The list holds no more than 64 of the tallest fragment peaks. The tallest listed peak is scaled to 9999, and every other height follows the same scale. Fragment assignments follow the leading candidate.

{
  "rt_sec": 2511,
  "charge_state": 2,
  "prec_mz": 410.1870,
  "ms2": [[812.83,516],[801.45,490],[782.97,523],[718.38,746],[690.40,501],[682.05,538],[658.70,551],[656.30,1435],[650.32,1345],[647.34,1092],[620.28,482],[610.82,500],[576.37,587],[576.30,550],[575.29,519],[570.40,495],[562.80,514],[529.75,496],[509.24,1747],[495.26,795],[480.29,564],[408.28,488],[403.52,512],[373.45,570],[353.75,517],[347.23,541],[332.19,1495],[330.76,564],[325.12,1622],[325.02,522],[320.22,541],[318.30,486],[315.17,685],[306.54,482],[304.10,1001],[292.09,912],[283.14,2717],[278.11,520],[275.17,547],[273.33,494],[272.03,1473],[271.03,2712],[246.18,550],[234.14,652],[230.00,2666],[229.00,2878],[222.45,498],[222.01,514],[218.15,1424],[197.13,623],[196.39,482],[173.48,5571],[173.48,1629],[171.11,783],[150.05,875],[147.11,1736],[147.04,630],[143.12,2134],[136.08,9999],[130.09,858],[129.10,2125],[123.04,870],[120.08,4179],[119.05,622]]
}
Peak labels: 147.11: y1 +K | 275.17: y2 +Q | 332.19: y3 +G | 304.10: b3 +(ac)-M(ox)GG | 129.10: y1-H2O | 130.09: y1-NH3 | 315.17: y3-NH3
Sequence: (ac)-M(ox)GGPSGQK
Reliability: highly likely
Modified residues: acetylation on the N-terminus and oxidation on M1; Chemical formula: C32H54N10O13S; Monoisotopic mass: 818.3593 Da; Precursor mass error: +0.2 ppm; Bond coverage: 4 of 7; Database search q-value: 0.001; Species: Chlamydomonas reinhardtii; Observed mass: 818.359 Da; Order not shown by the fragments: M1-G3, P4-S5

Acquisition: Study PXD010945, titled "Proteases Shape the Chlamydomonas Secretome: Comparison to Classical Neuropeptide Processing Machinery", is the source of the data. In terms of species, the sample is from Chlamydomonas reinhardtii. Recorded for this sample: material: soluble secretome of mating gametes; extract: SDS-PAGE gel slice, tryptic digest. The proteins had been digested by trypsin. Data were collected with HCD fragmentation on Orbitrap Fusion.